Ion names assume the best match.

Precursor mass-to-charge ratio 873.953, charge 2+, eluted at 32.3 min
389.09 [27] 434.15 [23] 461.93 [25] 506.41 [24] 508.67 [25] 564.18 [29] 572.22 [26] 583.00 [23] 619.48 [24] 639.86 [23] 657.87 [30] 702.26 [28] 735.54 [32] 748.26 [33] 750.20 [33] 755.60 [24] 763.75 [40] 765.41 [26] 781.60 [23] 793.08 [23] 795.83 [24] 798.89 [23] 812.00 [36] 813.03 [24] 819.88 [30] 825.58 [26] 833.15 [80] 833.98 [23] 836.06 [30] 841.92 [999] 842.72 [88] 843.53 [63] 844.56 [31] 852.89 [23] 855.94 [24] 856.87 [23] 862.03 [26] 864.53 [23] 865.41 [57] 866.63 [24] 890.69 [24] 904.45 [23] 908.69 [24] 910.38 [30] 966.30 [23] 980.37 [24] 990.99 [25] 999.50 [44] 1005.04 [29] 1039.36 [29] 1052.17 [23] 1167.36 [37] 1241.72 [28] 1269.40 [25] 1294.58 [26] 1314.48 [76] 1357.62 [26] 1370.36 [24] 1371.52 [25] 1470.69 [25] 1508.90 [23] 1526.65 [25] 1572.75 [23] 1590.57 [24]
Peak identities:
* 389.09 = y3
* 506.41 = b2
* 619.48 = b3
* 748.26 = b4
* 904.45 = b5
* 999.50 = y9
* 1241.72 = y11
* 1572.75 = b12
Interpretation: (tmt)-M(ox)ELERPGGNEITR 90%
Modifications: a TMT 6/10/11-plex tag on the N-terminus and oxidation on M1 | Theoretical neutral mass: 1745.8933 Da | Backbone bonds with an ion: 6 of 12 | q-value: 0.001 | Protein's organism: Homo sapiens | Observed mass: 1745.891 Da

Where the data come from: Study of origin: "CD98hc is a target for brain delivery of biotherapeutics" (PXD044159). The sample was sourced from Homo sapiens. Protein digestion was performed with trypsin. Tandem mass spectra were obtained on Orbitrap Fusion by means of CID fragmentation. Fragments were measured at unit resolution, so match them within 0.5 m/z.